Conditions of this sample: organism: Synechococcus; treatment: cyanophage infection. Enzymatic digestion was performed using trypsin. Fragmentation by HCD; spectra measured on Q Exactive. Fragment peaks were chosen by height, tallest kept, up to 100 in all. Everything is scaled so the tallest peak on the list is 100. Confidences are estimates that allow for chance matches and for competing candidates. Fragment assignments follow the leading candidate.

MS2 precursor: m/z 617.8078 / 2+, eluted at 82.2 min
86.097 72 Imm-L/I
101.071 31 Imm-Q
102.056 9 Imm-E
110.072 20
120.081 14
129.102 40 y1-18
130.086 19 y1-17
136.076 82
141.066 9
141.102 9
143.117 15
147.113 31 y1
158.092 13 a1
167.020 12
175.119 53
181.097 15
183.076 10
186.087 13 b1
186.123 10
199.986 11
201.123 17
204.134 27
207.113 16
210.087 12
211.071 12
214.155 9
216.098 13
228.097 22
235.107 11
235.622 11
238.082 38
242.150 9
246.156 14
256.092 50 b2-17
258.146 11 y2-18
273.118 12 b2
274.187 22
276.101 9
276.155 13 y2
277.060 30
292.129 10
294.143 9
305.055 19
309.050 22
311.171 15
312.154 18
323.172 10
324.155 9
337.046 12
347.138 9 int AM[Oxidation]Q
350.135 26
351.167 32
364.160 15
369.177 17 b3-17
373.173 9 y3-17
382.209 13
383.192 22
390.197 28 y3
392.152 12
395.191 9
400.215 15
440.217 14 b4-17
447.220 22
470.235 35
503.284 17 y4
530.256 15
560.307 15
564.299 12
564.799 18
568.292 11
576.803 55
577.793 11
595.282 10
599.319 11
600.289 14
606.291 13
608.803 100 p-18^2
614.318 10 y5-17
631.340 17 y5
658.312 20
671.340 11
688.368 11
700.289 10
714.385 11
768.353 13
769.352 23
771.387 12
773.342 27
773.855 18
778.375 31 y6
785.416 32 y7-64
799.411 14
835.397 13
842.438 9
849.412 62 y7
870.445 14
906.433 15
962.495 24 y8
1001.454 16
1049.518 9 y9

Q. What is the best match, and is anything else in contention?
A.
  [Carbamidomethyl]-QSLAM[Oxidation]QLNEK - 0.85
  something else - 0.15

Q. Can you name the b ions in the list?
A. b1 and b2.

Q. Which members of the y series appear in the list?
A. y1, y2, y3, y4, y5, y6, y7, y8 and y9.

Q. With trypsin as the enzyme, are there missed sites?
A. Missed cleavages: none.

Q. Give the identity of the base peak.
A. m/z 608.803 = p-18^2; the whole peptide after loss of water.